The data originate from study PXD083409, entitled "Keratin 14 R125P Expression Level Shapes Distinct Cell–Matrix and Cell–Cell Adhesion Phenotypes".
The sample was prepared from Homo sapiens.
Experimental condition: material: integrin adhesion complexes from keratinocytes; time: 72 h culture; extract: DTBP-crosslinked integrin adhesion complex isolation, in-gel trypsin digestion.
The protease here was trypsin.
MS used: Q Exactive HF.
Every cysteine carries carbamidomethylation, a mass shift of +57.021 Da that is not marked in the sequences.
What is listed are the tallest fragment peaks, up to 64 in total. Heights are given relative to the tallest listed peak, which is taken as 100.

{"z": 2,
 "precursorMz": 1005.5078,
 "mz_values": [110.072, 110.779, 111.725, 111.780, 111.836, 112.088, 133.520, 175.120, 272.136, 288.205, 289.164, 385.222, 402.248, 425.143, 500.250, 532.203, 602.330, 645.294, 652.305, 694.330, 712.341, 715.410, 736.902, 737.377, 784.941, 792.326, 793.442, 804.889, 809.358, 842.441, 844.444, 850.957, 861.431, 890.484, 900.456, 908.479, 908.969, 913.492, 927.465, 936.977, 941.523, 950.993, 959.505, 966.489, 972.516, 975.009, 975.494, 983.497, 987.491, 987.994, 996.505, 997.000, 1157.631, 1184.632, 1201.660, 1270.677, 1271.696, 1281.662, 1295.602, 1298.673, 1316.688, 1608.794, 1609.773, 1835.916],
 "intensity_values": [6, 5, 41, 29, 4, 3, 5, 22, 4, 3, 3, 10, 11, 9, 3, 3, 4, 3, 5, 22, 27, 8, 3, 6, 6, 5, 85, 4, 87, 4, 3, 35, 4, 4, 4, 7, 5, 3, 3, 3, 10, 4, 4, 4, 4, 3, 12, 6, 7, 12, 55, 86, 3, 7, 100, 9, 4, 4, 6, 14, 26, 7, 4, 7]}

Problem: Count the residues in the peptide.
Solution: It contains 17 residues.

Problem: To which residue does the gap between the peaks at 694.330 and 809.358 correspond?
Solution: The difference is 115.028, which corresponds to asparagine (N) with deamidation, residue mass 115.027.

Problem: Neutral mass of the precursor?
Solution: Neutral mass = 2 × (m/z − 1.00728) = 2009.001 Da.

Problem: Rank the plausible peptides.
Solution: HGDDLRN[Deamidated]TKQEIAEINR
Certainty: firm, 99%

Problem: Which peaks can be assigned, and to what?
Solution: [(110.072, "immonium H"), (112.088, "immonium R-NH3"), (175.120, "y1"), (272.136, "y2-NH3"), (289.164, "y2"), (385.222, "y3-NH3"), (402.248, "y3"), (425.143, "b4"), (500.250, "int DDLR"), (602.330, "y5"), (694.330, "b6"), (715.410, "y6"), (736.902, "y12++"), (792.326, "b7-NH3"), (793.442, "y13++"), (804.889, "b14++"), (809.358, "b7"), (842.441, "y14-NH3++"), (850.957, "y14++"), (861.431, "b15++"), (936.977, "y16++"), (972.516, "y8"), (996.505, "parent-H2O++"), (997.000, "parent-NH3++"), (1184.632, "y10-NH3"), (1201.660, "y10"), (1295.602, "b11"), (1298.673, "y11-H2O"), (1316.688, "y11"), (1835.916, "b16")]

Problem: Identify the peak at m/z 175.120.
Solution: That's y1 at m/z 175.120, in other words the last residue (R), charge 1+.

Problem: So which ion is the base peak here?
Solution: The identity of the m/z 1201.660 peak is y10: the last 10 residues (TKQEIAEINR), charge 1+.

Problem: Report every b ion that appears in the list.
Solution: b4, b6, b7, b11, b14, b15 and b16.